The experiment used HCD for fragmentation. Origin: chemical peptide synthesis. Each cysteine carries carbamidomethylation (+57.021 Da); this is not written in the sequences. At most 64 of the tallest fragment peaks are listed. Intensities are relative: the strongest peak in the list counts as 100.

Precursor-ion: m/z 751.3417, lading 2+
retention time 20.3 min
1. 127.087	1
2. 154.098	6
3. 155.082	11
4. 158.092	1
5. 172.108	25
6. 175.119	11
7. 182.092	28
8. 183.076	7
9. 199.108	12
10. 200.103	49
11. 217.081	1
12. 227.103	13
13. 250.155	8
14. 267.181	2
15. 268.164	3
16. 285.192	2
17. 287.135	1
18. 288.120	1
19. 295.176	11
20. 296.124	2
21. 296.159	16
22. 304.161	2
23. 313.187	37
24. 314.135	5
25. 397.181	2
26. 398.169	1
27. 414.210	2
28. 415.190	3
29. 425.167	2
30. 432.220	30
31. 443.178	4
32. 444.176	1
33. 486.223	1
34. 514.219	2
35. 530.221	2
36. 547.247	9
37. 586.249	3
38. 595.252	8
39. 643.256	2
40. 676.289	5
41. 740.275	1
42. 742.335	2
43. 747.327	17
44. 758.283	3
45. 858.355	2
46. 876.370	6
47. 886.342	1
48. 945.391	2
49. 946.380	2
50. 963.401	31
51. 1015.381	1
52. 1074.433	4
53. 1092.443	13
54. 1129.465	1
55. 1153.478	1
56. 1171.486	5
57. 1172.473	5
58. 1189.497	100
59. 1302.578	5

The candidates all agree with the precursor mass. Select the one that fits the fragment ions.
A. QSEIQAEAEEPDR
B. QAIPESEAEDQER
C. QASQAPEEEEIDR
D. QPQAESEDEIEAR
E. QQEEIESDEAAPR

Chosen: B (QAIPESEAEDQER).

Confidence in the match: 99%
Labelled peaks:
158.092	y(1)-NH3
172.108	a(2)
175.119	y(1)
182.092	b(2)-H2O
183.076	b(2)-NH3
199.108	int. PE-CO
200.103	b(2)
217.081	int. ES
227.103	int. PE
285.192	a(3)
287.135	y(2)-NH3
288.120	int. SEA
295.176	b(3)-H2O
296.124	int. PES-H2O
296.159	b(3)-NH3
304.161	y(2)
313.187	b(3)
314.135	int. PES
414.210	y(3)-H2O
415.190	y(3)-NH3
432.220	y(3)
443.178	int. PESE
444.176	int. AEDQ
530.221	y(4)-NH3
547.247	y(4)
586.249	y(10)-H2O(2+)
595.252	y(10)(2+)
643.256	int. PESEAE
676.289	y(5)
742.335	precursor-H2O(2+)
747.327	y(6)
858.355	y(7)-H2O
876.370	y(7)
945.391	y(8)-H2O
946.380	y(8)-NH3
963.401	y(8)
1074.433	y(9)-H2O
1092.443	y(9)
1171.486	y(10)-H2O
1172.473	y(10)-NH3
1189.497	y(10)
1302.578	y(11)